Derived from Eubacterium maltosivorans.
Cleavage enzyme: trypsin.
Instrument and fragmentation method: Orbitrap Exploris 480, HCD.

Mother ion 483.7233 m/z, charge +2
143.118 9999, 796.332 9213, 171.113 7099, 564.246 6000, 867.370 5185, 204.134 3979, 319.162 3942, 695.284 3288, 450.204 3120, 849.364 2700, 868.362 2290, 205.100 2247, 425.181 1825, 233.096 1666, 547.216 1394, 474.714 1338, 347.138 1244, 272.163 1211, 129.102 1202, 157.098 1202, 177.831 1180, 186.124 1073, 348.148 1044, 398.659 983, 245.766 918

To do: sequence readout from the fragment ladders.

Neutral mass 965.432 Da (precursor m/z 483.7233, 2+).

y ions, from the C-terminus, starting at water plus a proton (19.018):
y2 204.134: +185.116 = possibly G + K
y3 319.162: +115.028 = maybe D
y4 450.204: +131.042 = M
y5 564.246: +114.042 = N
y6 695.284: +131.038 = M
y7 796.332: +101.048 = T
y8 867.370: +71.038 = A
Spacing between the final y ion and MH+: 99.07 = V

b-ion ladder, read starting at the N-terminus, from a single proton (1.007):
b2 171.113: +170.106 = possibly A + V, or G + L/I
b3 272.163: +101.050 = T

Putting the steps together: VATMNM[115.028 Da][185.116 Da]. This is not a full sequence.

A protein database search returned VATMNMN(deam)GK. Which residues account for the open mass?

Gap 115.028 -> N(deam) (115.027)
Gap 185.116 -> GK (185.116)
Whole peptide: calculated 965.431 Da, measured 965.432.

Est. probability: 0.99
Fragment ions: 204.134 is y2, 319.162 is y3, 450.204 is y4, 564.246 is y5, 695.284 is y6, 348.148 is y6++, 796.332 is y7, 867.370 is y8, 171.113 is b2, 272.163 is b3, 129.102 is y1-H2O, 186.124 is y2-H2O, 547.216 is y5-NH3, 849.364 is y8-H2O, 425.181 is y8-H2O++, 143.118 is a2, 474.714 is parent-H2O++, 205.100 is internal TM-CO, 233.096 is internal TM, 347.138 is internal TMN